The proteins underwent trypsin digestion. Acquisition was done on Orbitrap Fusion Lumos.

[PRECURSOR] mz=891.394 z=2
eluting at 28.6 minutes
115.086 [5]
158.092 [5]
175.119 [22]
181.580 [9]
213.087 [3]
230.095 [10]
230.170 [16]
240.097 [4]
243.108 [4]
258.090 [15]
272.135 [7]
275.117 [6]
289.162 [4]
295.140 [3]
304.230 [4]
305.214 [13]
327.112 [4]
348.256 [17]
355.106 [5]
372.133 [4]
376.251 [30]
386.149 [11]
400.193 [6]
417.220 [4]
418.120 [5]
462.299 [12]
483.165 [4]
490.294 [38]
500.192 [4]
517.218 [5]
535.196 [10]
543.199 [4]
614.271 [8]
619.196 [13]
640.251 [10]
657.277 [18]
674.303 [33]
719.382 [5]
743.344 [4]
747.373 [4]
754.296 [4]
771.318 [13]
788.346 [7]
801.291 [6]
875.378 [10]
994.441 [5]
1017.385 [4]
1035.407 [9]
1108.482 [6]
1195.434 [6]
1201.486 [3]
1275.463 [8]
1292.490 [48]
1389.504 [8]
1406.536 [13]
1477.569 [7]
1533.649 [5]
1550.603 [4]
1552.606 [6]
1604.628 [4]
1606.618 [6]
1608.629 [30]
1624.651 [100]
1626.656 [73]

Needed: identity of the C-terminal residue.
Arginine, written R.

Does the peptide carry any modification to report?
Yes, this peptide carries a TMTpro tag on the N-terminus, carbamidomethylation on C4, carbamidomethylation on C5 and carbamidomethylation on C9.

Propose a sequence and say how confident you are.
(+304.21)-ANPC(+57.02)C(+57.02)SNPC(+57.02)QNR
Conf.: confident

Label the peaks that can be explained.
{"158.092": "y1-NH3+", "175.119": "y1+", "230.095": "PC(+57.02)-CO internal", "243.108": "QN internal", "258.090": "PC(+57.02) internal", "272.135": "y2-NH3+", "289.162": "y2+", "305.214": "cleaved tag", "348.256": "a1+", "372.133": "NPC(+57.02) internal", "376.251": "b1+", "386.149": "PC(+57.02)Q internal", "400.193": "y3-NH3+", "417.220": "y3+", "418.120": "PC(+57.02)C(+57.02) internal", "462.299": "a2+", "490.294": "b2+", "500.192": "NPC(+57.02)Q internal", "619.196": "PC(+57.02)C(+57.02)SN internal", "657.277": "y5-NH3+", "674.303": "y5+", "719.382": "a4+", "747.373": "b4+", "771.318": "y6-NH3+", "788.346": "y6+", "875.378": "y7+", "994.441": "b6+", "1035.407": "y8+", "1108.482": "b7+", "1195.434": "y9+", "1275.463": "y10-NH3+", "1292.490": "y10+", "1389.504": "y11-NH3+", "1406.536": "y11+"}

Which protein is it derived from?
Prostaglandin G/H synthase 2 (Ptgs2, Q05769), residues 18 to 29.

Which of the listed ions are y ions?
y1, y2, y3, y5, y6, y7, y8, y9, y10 and y11.

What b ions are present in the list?
b1, b2, b4, b6 and b7.

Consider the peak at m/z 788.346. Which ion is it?
m/z 788.346 corresponds to y6+, i.e. the last 6 residues (NPCQNR), charge 1+.